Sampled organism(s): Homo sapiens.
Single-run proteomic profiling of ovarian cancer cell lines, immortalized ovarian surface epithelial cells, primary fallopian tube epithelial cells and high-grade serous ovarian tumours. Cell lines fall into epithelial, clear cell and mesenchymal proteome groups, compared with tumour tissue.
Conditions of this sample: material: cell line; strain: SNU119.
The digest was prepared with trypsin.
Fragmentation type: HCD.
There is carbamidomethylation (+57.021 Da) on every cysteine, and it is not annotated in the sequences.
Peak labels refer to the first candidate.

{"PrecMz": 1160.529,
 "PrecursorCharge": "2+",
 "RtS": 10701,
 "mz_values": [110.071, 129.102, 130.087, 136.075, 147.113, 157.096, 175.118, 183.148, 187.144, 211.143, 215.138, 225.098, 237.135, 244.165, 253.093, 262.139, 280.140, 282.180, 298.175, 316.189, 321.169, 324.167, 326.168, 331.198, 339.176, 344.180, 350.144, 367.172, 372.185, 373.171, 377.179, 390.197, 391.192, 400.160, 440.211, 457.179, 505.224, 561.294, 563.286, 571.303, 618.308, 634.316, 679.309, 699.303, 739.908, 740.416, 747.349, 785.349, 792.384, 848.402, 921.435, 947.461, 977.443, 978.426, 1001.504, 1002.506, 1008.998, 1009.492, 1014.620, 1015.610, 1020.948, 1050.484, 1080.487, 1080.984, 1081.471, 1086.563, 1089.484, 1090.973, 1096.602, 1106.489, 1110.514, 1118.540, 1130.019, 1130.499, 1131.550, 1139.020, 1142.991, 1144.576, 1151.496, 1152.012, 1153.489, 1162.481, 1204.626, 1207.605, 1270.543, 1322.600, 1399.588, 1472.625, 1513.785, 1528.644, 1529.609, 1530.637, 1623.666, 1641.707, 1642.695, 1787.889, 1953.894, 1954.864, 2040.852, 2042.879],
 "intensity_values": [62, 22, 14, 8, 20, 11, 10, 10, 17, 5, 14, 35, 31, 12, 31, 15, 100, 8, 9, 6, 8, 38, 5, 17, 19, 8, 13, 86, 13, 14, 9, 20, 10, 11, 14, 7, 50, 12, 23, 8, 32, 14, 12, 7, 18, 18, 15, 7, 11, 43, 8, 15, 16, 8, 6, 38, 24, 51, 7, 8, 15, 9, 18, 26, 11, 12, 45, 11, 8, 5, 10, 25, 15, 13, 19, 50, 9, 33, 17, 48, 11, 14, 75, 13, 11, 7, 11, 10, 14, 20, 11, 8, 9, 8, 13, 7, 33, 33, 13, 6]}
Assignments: 147.113: y1 +K | 262.139: y2 +D | 390.197: y3 +Q | 505.224: y4 +D | 618.308: y5 +I | 747.349: y6 +E | 848.402: y7 +T | 947.461: y8 +V | 1110.514: y9 +Y | 1270.543: y10 +C | 1399.588: y11 +E | 1528.644: y12 +E | 1641.707: y13 +L | 1953.894: y17 | 977.443: y17++ | 1020.948: y18++ +S | 1089.484: y19++ +H | 280.140: b2 +[Carbamyl]-VH | 367.172: b3 +S | 679.309: b7 | 921.435: b9 +LE | 1050.484: b10 +E | 1472.625: b13 +CYV | 129.102: y1-H2O | 130.087: y1-NH3 | 372.185: y3-H2O | 373.171: y3-NH3 | 1080.487: y19-H2O++ | 1080.984: y19-NH3++ | 339.176: a3 | 1151.496: prec-H2O++ | 1152.012: prec-NH3++ | 225.098: HS internal | 326.168: TEI-H2O internal | 344.180: TEI internal | 110.071: immonium H | 136.075: immonium Y
Possible identities:
#1 [Carbamyl]-VHSPSGALEECYVTEIDQDK (confidence 0.99)
Theoretical neutral mass: 2319.0325 Da | Backbone bonds with an ion: 16 of 19 | Protein match: Filamin-A (FLNA, P21333) | Position in protein: 2368-2387 | Species: Homo sapiens | Precursor neutral mass: 2319.043 Da